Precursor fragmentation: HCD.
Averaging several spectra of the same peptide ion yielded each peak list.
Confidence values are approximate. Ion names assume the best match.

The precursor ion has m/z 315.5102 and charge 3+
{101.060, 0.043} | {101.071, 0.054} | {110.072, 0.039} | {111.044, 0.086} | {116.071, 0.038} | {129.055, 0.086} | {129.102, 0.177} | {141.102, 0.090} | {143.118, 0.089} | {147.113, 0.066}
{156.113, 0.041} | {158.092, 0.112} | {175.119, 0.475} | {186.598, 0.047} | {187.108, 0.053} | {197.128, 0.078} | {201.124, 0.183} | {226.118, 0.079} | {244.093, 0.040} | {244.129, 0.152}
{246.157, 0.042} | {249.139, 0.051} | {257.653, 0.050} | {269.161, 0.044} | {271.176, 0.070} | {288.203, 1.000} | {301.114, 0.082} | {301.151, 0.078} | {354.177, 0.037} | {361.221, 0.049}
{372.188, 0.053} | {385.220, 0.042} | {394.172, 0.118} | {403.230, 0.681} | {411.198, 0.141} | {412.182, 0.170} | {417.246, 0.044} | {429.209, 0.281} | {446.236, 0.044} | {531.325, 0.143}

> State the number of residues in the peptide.
Residue count: 8.

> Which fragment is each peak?
101.071 (imm. Q), 158.092 (y1-NH3+), 175.119 (y1+), 186.598 (b3++), 226.118 (b2-H2O+), 244.093 (internal DQ), 244.129 (b2+), 271.176 (y2-NH3+), 288.203 (y2+), 301.114 (internal DQG), 354.177 (b3-H2O+), 372.188 (b3+), 385.220 (y3-H2O+), 403.230 (y3+), 411.198 (b4-H2O+), 412.182 (b4-NH3+), 429.209 (b4+)

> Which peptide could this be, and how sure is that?
KDQGIDLR [almost certain]